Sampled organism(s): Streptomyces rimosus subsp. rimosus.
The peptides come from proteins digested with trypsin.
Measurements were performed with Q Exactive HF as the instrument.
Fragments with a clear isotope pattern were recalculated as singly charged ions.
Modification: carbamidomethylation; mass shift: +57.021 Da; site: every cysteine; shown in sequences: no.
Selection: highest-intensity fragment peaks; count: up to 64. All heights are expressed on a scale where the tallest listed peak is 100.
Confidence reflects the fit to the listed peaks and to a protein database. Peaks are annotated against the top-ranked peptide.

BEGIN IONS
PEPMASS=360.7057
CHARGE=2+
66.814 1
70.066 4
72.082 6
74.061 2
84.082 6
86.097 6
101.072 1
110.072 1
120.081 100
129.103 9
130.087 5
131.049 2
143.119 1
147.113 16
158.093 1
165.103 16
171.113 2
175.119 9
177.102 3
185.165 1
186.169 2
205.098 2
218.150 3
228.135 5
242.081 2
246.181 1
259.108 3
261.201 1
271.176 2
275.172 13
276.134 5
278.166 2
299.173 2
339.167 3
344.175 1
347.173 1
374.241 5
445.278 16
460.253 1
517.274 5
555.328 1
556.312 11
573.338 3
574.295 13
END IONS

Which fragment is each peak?
147.113 [y1 +K]; 218.150 [y2 +A]; 275.172 [y3 +G]; 374.241 [y4 +V]; 445.278 [y5 +A]; 573.338 [y6 +Q]; 276.134 [b2 +FQ]; 347.173 [b3 +A]; 574.295 [b6 +VGA]; 129.103 [y1-18]; 130.087 [y1-17]; 556.312 [y6-17]; 259.108 [b2-17]; 143.119 [internal AV-28]; 171.113 [internal AV]; 228.135 [internal AVG]; 299.173 [internal QAV]; 72.082 [V immonium]; 84.082 [K-17 immonium]; 101.072 [Q immonium]; 120.081 [F immonium]

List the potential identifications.
1. FQAVGAK (99%)